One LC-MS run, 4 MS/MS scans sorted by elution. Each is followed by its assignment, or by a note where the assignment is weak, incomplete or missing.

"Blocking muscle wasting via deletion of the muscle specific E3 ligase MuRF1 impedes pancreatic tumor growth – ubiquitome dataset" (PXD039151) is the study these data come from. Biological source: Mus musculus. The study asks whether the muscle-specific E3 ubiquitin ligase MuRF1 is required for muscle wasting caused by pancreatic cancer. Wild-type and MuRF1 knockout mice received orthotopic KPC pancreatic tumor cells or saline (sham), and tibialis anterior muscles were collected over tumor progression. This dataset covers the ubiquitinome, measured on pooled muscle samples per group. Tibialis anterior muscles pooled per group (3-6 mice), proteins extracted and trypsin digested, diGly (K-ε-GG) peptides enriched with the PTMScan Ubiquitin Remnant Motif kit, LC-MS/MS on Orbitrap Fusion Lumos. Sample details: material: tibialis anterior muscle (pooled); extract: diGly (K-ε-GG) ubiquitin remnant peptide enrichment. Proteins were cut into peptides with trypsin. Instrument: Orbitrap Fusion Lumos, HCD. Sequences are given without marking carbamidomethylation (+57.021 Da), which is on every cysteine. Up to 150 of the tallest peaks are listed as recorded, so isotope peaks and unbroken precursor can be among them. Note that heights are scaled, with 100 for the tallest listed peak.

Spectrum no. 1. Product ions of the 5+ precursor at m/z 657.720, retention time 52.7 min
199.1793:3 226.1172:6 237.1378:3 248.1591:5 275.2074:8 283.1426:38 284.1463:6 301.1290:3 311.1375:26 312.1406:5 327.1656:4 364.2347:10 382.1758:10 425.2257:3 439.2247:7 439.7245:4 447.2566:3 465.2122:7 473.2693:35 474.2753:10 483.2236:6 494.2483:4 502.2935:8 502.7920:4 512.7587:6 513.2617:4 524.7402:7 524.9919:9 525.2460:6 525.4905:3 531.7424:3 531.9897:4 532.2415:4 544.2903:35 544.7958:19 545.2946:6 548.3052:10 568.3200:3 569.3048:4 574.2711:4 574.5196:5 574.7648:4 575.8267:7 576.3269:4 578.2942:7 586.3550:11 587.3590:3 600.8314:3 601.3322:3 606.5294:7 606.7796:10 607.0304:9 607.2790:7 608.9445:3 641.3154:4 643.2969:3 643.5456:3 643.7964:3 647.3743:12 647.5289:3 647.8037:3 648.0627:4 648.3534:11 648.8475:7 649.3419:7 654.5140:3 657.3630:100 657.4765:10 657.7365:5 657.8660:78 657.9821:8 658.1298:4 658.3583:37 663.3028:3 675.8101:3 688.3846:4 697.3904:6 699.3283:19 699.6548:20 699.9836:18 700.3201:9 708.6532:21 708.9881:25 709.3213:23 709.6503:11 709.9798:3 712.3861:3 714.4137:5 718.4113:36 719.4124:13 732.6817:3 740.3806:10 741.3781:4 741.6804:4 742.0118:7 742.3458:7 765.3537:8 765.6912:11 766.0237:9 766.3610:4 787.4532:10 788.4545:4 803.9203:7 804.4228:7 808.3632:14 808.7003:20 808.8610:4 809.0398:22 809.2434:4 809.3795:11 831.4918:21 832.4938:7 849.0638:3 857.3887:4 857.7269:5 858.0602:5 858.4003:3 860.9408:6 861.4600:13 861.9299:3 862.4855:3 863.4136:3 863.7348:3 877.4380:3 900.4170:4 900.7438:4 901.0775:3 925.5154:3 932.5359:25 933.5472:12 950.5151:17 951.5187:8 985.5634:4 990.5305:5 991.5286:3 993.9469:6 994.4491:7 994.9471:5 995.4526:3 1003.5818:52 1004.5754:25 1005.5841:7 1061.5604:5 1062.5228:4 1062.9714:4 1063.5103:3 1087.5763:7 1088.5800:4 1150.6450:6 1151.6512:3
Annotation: 237.1378: y(4)^2; 248.1591: y(2); 327.1656: int PQT; 439.2247: b(7)^2; 439.7245: b(7)^2 iso1; 473.2693: y(4); 474.2753: y(4) iso1; 494.2483: b(4); 512.7587: b(8)^2; 513.2617: b(8)^2 iso1; 569.3048: b(9)^2; 586.3550: y(5); 587.3590: y(5) iso1; 641.3154: b(5); 697.3904: y(6)-NH3; 708.6532: b(16)^3; 708.9881: b(16)^3 iso1; 709.3213: b(16)^3 iso2; 709.6503: b(16)^3 iso3; 712.3861: a(6); 714.4137: y(6); 740.3806: b(6); 741.3781: b(6) iso1; 741.6804: b(17)^3; 742.0118: b(17)^3 iso1; 742.3458: b(17)^3 iso2; 765.3537: b(18)^3; 765.6912: b(18)^3 iso1; 766.0237: b(18)^3 iso2; 766.3610: b(18)^3 iso3; 808.3632: b(19)^3; 808.7003: b(19)^3 iso1; 809.0398: b(19)^3 iso2; 809.3795: b(19)^3 iso3; 857.3887: b(20)^3; 857.7269: b(20)^3 iso1; 858.0602: b(20)^3 iso2; 858.4003: b(20)^3 iso3; 877.4380: b(7); 990.5305: y(8); 991.5286: y(8) iso1; 993.9469: b(15)^2; 994.4491: b(15)^2 iso1; 994.9471: b(15)^2 iso2; 995.4526: b(15)^2 iso3; 1061.5604: y(9)
Plausible peptides:
- AREHFVHFLTQCHCYHVAEFQLPQTK as its M+1 isotope	0.98
Modified residues: only the fixed ones | Backbone bonds with an ion: 15 of 25

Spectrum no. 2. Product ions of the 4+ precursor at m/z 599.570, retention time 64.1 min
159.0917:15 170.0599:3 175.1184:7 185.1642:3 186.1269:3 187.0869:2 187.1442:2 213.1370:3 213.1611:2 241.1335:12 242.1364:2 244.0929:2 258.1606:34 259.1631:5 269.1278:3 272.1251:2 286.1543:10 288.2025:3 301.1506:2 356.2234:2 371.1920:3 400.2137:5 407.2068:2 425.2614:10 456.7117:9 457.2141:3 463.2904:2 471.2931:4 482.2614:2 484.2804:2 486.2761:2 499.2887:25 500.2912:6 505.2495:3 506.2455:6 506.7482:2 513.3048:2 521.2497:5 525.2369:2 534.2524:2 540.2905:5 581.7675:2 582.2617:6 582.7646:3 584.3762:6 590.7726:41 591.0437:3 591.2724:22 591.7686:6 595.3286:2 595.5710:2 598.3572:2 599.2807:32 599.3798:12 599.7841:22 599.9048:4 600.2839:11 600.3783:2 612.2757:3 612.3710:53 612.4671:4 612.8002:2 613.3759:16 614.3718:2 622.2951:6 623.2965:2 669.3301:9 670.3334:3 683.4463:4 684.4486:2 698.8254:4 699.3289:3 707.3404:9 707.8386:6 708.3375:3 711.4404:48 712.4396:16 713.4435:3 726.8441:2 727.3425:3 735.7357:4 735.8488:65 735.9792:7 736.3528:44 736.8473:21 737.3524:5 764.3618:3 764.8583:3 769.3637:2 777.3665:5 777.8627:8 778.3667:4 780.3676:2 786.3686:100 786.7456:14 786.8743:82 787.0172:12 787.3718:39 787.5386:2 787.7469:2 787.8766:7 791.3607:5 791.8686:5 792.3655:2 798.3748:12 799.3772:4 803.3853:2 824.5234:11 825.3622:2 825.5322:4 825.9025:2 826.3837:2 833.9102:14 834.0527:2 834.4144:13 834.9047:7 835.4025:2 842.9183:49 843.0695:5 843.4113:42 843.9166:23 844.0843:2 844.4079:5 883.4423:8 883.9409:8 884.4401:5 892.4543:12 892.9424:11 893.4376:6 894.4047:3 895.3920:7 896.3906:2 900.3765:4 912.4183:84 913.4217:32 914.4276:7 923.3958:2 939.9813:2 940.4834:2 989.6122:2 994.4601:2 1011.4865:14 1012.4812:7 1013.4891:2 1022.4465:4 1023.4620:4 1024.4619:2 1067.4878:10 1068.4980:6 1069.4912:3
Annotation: 159.0917: Imm-W; 175.1184: y(1); 185.1642: int VI-CO; 186.1269: b(2); 213.1611: int VI; 272.1251: int GDV; 301.1506: b(3); 356.2234: b(7)^2; 371.1920: int GDVV; 400.2137: b(4); 407.2068: y(3); 463.2904: b(9)^2; 471.2931: a(5); 482.2614: b(5)-NH3; 499.2887: b(5); 500.2912: b(5) iso1; 505.2495: int TGW[Trp->Kynurenin]R; 521.2497: y(4); 525.2369: y(10)-H2O^2; 534.2524: y(10)^2; 584.3762: a(6); 612.3710: b(6); 613.3759: b(6) iso1; 622.2951: y(5); 623.2965: y(5) iso1; 683.4463: a(7); 684.4486: a(7) iso1; 698.8254: y(12)-NH3^2; 699.3289: y(12)-NH3^2 iso1; 707.3404: y(12)^2; 707.8386: y(12)^2 iso1; 708.3375: y(12)^2 iso2; 711.4404: b(7); 712.4396: b(7) iso1; 713.4435: b(7) iso2; 726.8441: y(13)-H2O^2; 727.3425: y(13)-NH3^2; 735.8488: y(13)^2; 736.3528: y(13)^2 iso1; 769.3637: y(6); 777.3665: y(14)-H2O^2; 777.8627: y(14)-NH3^2; 778.3667: y(14)-NH3^2 iso1; 786.3686: y(14)^2; 786.8743: y(14)^2 iso1; 787.3718: y(14)^2 iso2; 787.8766: y(14)^2 iso3; 824.5234: b(8); 825.5322: b(8) iso1; 826.3837: y(7); 833.9102: y(15)-H2O^2; 834.4144: y(15)-H2O^2 iso1; 842.9183: y(15)^2; 883.4423: y(16)-H2O^2; 883.9409: y(16)-H2O^2 iso1; 884.4401: y(16)-H2O^2 iso2; 892.4543: y(16)^2; 939.9813: y(17)-H2O^2; 940.4834: y(17)-H2O^2 iso1; 1067.4878: y(10); 1068.4980: y(10) iso1
Plausible peptides:
- KGDVVIVLTGW[Trp->Kynurenin]RPGSGFTNTMR	0.85
Modified residues: oxidation to kynurenine on W11 | Backbone bonds with an ion: 16 of 21

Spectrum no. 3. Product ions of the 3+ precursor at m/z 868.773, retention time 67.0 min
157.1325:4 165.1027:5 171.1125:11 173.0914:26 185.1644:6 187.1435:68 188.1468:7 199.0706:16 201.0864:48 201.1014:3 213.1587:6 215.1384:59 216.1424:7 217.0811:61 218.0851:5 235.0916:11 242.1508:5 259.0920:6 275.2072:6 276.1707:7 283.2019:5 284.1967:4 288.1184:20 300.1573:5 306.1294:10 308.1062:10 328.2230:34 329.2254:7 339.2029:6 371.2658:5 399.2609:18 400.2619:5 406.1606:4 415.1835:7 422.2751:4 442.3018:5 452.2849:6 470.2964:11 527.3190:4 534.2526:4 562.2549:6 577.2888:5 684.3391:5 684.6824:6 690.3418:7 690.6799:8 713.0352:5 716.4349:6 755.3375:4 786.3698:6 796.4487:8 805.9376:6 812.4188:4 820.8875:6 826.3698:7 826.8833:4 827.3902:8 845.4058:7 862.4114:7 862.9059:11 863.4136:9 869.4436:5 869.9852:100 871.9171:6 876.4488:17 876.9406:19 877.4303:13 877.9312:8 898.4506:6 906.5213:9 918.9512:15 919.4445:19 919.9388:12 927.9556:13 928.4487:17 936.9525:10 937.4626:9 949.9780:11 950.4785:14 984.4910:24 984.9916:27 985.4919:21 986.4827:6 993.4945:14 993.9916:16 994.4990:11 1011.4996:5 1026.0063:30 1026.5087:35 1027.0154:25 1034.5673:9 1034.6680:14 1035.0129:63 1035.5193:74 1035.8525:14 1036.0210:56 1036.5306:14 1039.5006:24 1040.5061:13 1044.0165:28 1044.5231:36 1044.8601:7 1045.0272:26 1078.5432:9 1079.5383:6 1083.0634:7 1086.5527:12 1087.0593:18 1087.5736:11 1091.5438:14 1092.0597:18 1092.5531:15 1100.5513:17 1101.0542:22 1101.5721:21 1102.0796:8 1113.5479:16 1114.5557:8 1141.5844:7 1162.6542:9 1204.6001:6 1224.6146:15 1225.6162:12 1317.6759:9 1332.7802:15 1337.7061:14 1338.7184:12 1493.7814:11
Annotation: 171.1125: int IG; 173.0914: int AE-CO; 185.1644: int LV-CO; 187.1435: a(2); 188.1468: a(2) iso1; 201.0864: int AE; 213.1587: int LV; 215.1384: b(2); 216.1424: b(2) iso1; 217.0811: y(2)-H2O; 218.0851: y(2)-H2O iso1; 235.0916: y(2); 259.0920: int EE; 284.1967: int LVA; 288.1184: y(3)-H2O; 300.1573: int VAE; 306.1294: y(3); 328.2230: b(3); 329.2254: b(3) iso1; 371.2658: a(4); 399.2609: b(4); 400.2619: b(4) iso1; 406.1606: int EEF; 415.1835: int GVEE; 442.3018: a(5); 452.2849: b(5)-H2O; 470.2964: b(5); 527.3190: b(6); 876.4488: b(18)^2; 949.9780: b(19)^2; 950.4785: b(19)^2 iso1; 984.4910: b(20)-H2O^2; 984.9916: b(20)-H2O^2 iso1; 985.4919: b(20)-H2O^2 iso2; 993.4945: b(20)^2; 993.9916: b(20)^2 iso1; 994.4990: b(20)^2 iso2; 1035.0129: b(21)-H2O^2; 1035.5193: b(21)-H2O^2 iso1; 1036.0210: b(21)-H2O^2 iso2; 1036.5306: b(21)-H2O^2 iso3; 1039.5006: b(11); 1040.5061: b(11) iso1; 1044.0165: b(21)^2; 1044.5231: b(21)^2 iso1; 1045.0272: b(21)^2 iso2; 1091.5438: b(22)-H2O^2; 1100.5513: b(22)^2; 1101.0542: b(22)^2 iso1; 1141.5844: b(23)-NH3^2; 1224.6146: b(13); 1225.6162: b(13) iso1; 1337.7061: b(14); 1338.7184: b(14) iso1; 1493.7814: b(16)
Plausible peptides:
- TLLAAGD[Dehydrated]KDGDGKIGVEEFSTLVAES	0.30
- TLLAAGDKD[Dehydrated]GDGKIGVEEFSTLVAES	0.30
- TLLAAGDKDGD[Dehydrated]GKIGVEEFSTLVAES	0.30
The fragments leave the site open.

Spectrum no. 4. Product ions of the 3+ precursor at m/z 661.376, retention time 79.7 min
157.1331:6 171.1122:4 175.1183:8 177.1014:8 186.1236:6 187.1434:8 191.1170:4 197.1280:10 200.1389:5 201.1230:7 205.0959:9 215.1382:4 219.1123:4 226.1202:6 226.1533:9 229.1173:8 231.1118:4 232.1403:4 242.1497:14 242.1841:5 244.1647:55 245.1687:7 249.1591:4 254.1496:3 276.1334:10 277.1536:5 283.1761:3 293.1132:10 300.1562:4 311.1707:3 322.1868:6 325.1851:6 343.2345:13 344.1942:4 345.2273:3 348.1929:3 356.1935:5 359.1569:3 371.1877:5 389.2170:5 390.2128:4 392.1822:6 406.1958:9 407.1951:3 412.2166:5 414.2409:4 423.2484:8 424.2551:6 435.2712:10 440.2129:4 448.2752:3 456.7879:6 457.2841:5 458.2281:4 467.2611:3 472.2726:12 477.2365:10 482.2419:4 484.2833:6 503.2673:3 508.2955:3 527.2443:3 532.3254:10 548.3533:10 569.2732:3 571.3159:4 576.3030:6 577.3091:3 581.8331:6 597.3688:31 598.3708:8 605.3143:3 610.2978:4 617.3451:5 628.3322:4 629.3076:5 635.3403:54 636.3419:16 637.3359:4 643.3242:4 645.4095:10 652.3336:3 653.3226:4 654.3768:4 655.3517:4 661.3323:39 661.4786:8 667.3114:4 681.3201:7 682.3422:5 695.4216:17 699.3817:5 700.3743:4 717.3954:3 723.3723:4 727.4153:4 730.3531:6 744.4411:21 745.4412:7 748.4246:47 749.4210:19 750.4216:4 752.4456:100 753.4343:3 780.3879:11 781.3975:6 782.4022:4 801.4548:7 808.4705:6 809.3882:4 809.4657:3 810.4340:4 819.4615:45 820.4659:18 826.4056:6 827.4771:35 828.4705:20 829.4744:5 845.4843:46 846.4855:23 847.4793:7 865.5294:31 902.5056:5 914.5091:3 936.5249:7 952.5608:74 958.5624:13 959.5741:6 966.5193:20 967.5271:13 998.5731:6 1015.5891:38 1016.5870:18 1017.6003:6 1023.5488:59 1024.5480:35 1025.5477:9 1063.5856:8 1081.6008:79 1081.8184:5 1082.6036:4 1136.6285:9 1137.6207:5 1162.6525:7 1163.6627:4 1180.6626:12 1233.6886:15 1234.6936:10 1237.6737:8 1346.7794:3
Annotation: 171.1122: int LG; 177.1014: int GF-CO; 187.1434: int TI-CO; 191.1170: int FA-CO; 197.1280: int VP; 201.1230: int EV-CO; 205.0959: int GF; 215.1382: int TI; 219.1123: int FA; 226.1533: y(2)-H2O; 229.1173: int EV; 242.1497: int LGA; 242.1841: b(2); 244.1647: y(2); 245.1687: y(2) iso1; 249.1591: int IY-CO; 276.1334: int GFA; 277.1536: int IY; 293.1132: int YE; 343.2345: y(3); 348.1929: int AIY; 356.1935: int LGAN; 389.2170: int IGFA; 392.1822: int YEV; 406.1958: int IYE; 407.1951: int IYE iso1; 414.2409: b(8)-H2O^2; 423.2484: b(8)^2; 467.2611: b(5)-NH3; 472.2726: y(4); 484.2833: b(5); 503.2673: y(9)-H2O^2; 508.2955: b(10)^2; 581.8331: b(11)^2; 597.3688: b(6); 598.3708: b(6) iso1; 617.3451: b(12)^2; 635.3403: y(5); 636.3419: y(5) iso1; 727.4153: b(7)-NH3; 744.4411: b(7); 745.4412: b(7) iso1; 748.4246: y(6); 749.4210: y(6) iso1; 750.4216: y(6) iso2; 801.4548: y(7)-H2O; 819.4615: y(7); 820.4659: y(7) iso1; 827.4771: b(8)-H2O; 845.4843: b(8); 846.4855: b(8) iso1; 958.5624: b(9); 959.5741: b(9) iso1; 966.5193: y(8); 967.5271: y(8) iso1; 998.5731: b(10)-NH3; 1015.5891: b(10); 1016.5870: b(10) iso1; 1023.5488: y(9); 1024.5480: y(9) iso1; 1025.5477: y(9) iso2; 1136.6285: y(10); 1162.6525: b(11); 1163.6627: b(11) iso1; 1233.6886: b(12); 1234.6936: b(12) iso1; 1237.6737: y(11); 1346.7794: b(13)
Plausible peptides:
- KLGANLFTIGFAIYEVPK as its M+1 isotope	0.99
Modified residues: none | Backbone bonds with an ion: 13 of 17